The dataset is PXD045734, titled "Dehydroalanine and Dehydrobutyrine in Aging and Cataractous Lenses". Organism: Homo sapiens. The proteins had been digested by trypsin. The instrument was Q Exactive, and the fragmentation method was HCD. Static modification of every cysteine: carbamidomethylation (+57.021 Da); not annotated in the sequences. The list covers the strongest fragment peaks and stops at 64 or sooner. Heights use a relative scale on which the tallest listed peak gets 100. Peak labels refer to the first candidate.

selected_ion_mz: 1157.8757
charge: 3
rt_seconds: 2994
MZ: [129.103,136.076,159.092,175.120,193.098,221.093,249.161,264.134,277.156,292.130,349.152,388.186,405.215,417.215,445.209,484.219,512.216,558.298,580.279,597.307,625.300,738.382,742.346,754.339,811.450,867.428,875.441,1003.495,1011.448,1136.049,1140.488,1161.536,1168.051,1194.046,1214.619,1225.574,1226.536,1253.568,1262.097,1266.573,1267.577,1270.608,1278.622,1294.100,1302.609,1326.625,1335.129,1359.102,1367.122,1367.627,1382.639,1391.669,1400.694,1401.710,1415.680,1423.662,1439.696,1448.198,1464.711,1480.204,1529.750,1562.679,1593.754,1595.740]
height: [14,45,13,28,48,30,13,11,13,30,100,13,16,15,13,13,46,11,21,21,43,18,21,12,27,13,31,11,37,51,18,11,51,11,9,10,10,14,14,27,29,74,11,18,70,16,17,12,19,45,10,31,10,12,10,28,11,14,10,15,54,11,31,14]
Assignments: y1 (175.120), y7 (875.441), y8 (1003.495), y11 (1278.622), y12 (1464.711), y13 (1593.754), y18^2+ (1168.051), y21^2+ (1302.609), y22^2+ (1367.122), y23^2+ (1423.662), y24^2+ (1480.204), b2 (221.093), b3 (349.152), b4 (512.216), b5 (625.300), b6 (738.382), b7 (867.428), b12 (1439.696), y7-CH4SO (811.450), y13-CH4SO (1529.750), y18-CH4SO^2+ (1136.049), y21-CH4SO^2+ (1270.608), y22-CH4SO^2+ (1335.129), y23-CH4SO^2+ (1391.669), y24-CH4SO^2+ (1448.198), b11-NH3 (1266.573), a2 (193.098), a4 (484.219), a5 (597.307), YL-CO internal (249.161), YQ-CO internal (264.134), YL internal (277.156), YQ internal (292.130), QYL internal (405.215), imm. Y (136.076), imm. W (159.092), b11-NH3 M+1 (1267.577), y22^2+ M+1 (1367.627)
Interpretation: GYQYLLEPGDFRHWN(deam)EWGAFQPQM(ox)QSLR isolated at M+1 (prob. 0.90)
Monoisotopic mass: 3469.5938 Da
Bond coverage: 14 of 27
Source protein: Beta-crystallin B1 (CRYBB1, P53674)
Residues: 203-230
Residues whose order the peaks leave open: G1-Y2, P8-D10, F11-R12, H13-N15, G18-F20, P22-L27